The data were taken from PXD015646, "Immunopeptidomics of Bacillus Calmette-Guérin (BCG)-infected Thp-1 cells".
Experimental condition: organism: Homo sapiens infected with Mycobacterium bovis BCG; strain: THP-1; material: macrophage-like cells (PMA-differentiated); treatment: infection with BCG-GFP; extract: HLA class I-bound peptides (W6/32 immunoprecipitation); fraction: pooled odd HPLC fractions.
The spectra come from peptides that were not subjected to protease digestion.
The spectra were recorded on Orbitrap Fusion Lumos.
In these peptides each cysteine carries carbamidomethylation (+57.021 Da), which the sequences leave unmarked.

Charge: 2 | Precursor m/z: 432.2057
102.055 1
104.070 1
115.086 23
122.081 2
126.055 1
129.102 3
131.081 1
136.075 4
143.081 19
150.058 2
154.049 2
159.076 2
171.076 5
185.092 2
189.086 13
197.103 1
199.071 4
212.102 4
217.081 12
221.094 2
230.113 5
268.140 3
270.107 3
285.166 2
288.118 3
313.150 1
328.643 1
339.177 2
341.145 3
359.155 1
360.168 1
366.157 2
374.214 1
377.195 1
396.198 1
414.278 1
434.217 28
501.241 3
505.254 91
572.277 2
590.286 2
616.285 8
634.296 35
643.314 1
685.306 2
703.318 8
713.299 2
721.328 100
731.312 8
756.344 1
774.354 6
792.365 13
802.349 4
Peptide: AASEAGRAM
Certainty: 99%
Chemical formula: C33H58N12O13S | Calculated monoisotopic mass: 862.3967 Da | Error: +0.2 ppm | Backbone bonds with an ion: 8 of 8 | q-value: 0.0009 | From protein: Protein FAM50A (FAM50A, Q14320) | Residues: 7-15
Peak annotations:
150.06 → y1
221.09 → y2
377.20 → y3
434.22 → y4
505.25 → y5
634.30 → y6
721.33 → y7
792.37 → y8
143.08 → b2
230.11 → b3
359.16 → b4
643.31 → b7
360.17 → y3-NH3
616.29 → y6-H2O
703.32 → y7-H2O
774.35 → y8-H2O
212.10 → b3-H2O
341.15 → b4-H2O
115.09 → a2
131.08 → internal-AS-CO
159.08 → internal-AS
189.09 → internal-SE-CO
199.07 → internal-SE-H2O
217.08 → internal-SE
270.11 → internal-ASE-H2O
285.17 → internal-AGR
288.12 → internal-ASE
102.06 → imm(E)